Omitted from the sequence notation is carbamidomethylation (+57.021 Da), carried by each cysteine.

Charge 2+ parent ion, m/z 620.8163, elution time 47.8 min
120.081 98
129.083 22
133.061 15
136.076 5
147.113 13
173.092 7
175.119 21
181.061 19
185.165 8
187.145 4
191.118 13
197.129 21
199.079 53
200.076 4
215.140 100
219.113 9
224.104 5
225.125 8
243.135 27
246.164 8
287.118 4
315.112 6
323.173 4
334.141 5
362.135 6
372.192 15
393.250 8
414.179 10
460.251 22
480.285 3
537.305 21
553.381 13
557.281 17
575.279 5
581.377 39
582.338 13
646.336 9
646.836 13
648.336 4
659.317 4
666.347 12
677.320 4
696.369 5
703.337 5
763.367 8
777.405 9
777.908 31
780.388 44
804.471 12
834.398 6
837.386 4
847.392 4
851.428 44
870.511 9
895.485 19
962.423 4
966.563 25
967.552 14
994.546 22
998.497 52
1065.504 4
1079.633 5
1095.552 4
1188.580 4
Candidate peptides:
* EIFANEGSFVK - 0.99
Molecular formula: C57H85N13O18
Calculated monoisotopic mass: 1239.6136 Da
Share of listed intensity explained: 48%
From protein: HlyD family secretion protein (BruAb1_1349, Q57CF4)
Position in protein: 61-71
Organism: Brucella abortus
Residues the ladder does not order: E1-I2, F9-V10
Marked peaks: 215.140 a2, 120.081 imm. F, 998.497 y9, 780.388 y7, 851.428 y8, 243.135 b2, 537.305 y5, 372.192 b3-H2O, 147.113 y1, 191.118 internal FA-CO, 666.347 y6, 219.113 internal FA, 763.367 y7-NH3, 393.250 y3, 225.125 b2-H2O, 834.398 y8-NH3, 575.279 b5, 648.336 y6-H2O, 480.285 y4

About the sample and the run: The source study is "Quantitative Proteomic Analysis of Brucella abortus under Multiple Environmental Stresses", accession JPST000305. Origin (species): Brucella abortus. Brucella abortus was exposed for 3 h to seven single stresses (serum, nutrient starvation, acid/heat/salt/osmotic, peroxide/nitric oxide, oxygen deficiency, iron limitation, polymyxin B) and a combined multi-stress, then compared with a control grown in tryptic soy broth. Label-free proteomics quantified the proteome changes, with two biological and two technical replicates per condition. Recorded for this sample: strain: 104-M; material: cells. Protease for the digest: trypsin. Spectrometer: Q Exactive.